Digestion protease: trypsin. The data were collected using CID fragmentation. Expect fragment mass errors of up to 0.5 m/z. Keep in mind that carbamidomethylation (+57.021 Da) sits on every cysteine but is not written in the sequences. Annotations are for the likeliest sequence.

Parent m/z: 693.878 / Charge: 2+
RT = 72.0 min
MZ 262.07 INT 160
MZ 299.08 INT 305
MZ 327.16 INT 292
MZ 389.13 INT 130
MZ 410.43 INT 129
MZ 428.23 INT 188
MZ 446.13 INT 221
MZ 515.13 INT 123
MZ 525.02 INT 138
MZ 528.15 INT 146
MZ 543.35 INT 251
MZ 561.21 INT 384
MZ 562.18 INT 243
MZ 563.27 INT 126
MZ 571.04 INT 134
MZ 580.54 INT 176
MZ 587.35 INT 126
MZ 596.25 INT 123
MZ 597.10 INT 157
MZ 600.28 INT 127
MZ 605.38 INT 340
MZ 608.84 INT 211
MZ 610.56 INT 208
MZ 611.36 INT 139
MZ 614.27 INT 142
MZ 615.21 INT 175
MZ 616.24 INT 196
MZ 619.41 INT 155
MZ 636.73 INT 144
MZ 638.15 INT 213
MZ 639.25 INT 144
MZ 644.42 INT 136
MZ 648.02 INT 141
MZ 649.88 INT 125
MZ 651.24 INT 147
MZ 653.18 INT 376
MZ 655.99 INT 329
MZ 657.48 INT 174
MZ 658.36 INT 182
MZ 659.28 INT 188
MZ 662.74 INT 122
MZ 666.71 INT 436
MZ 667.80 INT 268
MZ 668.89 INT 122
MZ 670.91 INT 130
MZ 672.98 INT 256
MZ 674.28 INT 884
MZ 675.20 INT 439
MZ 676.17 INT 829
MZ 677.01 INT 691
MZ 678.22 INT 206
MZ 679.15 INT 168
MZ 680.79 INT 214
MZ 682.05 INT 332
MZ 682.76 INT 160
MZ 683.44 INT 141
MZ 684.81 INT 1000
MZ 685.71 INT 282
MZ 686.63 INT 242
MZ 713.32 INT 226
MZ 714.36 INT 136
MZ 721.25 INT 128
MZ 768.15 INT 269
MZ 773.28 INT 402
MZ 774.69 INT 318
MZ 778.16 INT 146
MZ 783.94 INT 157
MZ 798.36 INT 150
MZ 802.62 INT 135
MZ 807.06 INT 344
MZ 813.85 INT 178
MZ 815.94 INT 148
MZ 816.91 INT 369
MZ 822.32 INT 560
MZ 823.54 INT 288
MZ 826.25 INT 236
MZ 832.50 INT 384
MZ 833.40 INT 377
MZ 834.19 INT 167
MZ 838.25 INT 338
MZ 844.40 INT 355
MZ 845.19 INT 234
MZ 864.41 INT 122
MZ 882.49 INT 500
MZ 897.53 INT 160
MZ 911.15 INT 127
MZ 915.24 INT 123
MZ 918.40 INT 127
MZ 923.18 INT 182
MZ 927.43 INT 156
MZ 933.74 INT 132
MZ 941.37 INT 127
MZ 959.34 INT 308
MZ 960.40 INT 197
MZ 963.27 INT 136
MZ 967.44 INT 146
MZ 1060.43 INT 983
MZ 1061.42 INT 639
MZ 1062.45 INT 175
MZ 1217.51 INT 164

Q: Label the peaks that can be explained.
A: prec-H2O(2+) 684.81, y10 1060.43, y6 674.28, y10+i 1061.42, y6+i 675.20, y7 773.28, y5 561.21, y8 844.40, y9 959.34, a4 299.08, b4 327.16, b8 713.32, y4 446.13, y12(2+) 608.84, y9+i 960.40, b5 428.23, y2 262.07, b7 614.27, b8+i 714.36, b10 941.37, b7-H2O 596.25

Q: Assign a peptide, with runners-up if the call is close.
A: GLGVTDAVLDALDK (confidence 99%)

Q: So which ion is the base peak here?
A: m/z 684.81 represents prec-H2O(2+), namely the whole peptide after loss of water.

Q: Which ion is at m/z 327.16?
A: The ion b4 accounts for m/z 327.16: the first 4 residues (GLGV), charge 1+.

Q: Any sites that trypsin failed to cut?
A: No missed cleavages.

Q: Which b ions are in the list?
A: b4, b5, b7, b8 and b10.